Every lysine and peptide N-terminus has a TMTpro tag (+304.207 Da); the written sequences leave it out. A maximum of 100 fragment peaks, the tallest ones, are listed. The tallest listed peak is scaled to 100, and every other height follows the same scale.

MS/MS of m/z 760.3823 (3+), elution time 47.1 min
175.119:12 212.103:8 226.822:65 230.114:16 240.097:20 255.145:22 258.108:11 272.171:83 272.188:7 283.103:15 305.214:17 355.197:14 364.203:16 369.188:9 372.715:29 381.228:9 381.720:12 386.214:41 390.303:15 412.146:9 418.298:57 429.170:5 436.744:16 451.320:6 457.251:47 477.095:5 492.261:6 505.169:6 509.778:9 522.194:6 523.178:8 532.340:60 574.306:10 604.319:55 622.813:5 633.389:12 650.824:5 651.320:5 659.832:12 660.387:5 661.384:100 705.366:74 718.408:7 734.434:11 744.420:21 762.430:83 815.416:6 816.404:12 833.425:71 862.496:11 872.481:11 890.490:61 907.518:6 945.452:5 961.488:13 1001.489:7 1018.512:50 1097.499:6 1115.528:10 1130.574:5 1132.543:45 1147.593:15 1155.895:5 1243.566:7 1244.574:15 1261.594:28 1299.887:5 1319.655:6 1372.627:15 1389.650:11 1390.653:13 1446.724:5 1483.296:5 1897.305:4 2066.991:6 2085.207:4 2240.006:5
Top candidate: LNETQQENGQQTFANPR
Match confidence: 99%
Next best: n/a
Elemental formula: C89[13C]7H152N28[15N]2O34 | Intensity explained: 77% | From protein: DNA ligase (ligA, Q6MRL9) | Protein positions: 200-216 | Protein's organism: Bdellovibrio bacteriovorus | Observed mass: 2278.125 Da
Fragment ions: 175.12 y1 +R; 272.17 y2 +P; 386.21 y3 +N; 457.25 y4 +A; 604.32 y5 +F; 705.37 y6 +T; 833.43 y7 +Q; 961.49 y8 +Q; 1018.51 y9 +G; 1132.54 y10 +N; 1261.59 y11 +E; 1389.65 y12 +Q; 418.30 b1 +L; 532.34 b2 +N; 661.38 b3 +E; 762.43 b4 +T; 890.49 b5 +Q; 1147.59 b7 +QE; 1446.72 b10 +NGQ; 255.15 y2-NH3; 369.19 y3-NH3; 815.42 y7-H2O; 816.40 y7-NH3; 1115.53 y10-NH3; 1244.57 y11-NH3; 1372.63 y12-NH3; 744.42 b4-H2O; 872.48 b5-H2O; 1130.57 b7-NH3; 390.30 a1; 633.39 a3; 734.43 a4; 862.50 a5; 212.10 int NP; 230.11 int TQ; 240.10 int QE-H2O; 258.11 int QE; 429.17 int QENG; 305.21 cleaved tag; 1390.65 y12 iso1

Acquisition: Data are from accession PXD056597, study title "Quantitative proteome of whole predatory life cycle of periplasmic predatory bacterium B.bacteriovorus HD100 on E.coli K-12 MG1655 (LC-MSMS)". Sample from Bdellovibrio bacteriovorus HD100. Experimental condition: strain: HD100 and K-12 MG1655; material: cell pellet; genotype: wild type; medium: Ca/HEPES buffer. Digestion of the proteins employed trypsin. Instrument = Orbitrap Fusion Lumos.